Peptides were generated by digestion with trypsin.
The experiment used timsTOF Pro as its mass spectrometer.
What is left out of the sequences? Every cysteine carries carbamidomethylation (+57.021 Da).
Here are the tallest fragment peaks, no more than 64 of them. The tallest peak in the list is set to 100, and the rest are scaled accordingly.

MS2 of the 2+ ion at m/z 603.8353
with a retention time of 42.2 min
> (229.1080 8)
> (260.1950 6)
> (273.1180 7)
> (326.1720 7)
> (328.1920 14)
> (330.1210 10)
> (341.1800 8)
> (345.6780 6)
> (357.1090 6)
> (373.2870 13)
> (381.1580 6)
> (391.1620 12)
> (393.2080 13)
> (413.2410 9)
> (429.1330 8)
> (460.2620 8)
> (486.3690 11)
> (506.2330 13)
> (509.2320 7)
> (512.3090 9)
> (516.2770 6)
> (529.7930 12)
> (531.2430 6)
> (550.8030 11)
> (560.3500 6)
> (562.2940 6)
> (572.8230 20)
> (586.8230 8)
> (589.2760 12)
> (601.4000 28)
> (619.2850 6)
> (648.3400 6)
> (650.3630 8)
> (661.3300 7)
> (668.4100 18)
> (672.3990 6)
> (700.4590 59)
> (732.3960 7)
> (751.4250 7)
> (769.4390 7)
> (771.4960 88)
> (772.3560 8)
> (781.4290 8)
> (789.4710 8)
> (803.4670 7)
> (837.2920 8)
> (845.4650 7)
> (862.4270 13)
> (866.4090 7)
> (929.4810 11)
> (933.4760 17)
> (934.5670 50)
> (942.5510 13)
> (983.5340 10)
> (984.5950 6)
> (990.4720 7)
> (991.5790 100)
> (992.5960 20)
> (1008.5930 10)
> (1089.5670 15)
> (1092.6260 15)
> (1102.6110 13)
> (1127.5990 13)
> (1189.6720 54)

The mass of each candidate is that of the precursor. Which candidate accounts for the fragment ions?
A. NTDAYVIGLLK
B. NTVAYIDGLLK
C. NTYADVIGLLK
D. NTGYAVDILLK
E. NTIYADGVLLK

D fits best. Series b and y, matched ions: 4 for A, 4 for B, 4 for C, 10 for D and 4 for E.

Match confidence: 90%
Marked peaks: 260.1950 -> y2, 273.1180 -> b3, 373.2870 -> y3, 486.3690 -> y4, 601.4000 -> y5, 700.4590 -> y6, 771.4960 -> y7, 929.4810 -> b9-H2O, 934.5670 -> y8, 991.5790 -> y9, 1092.6260 -> y10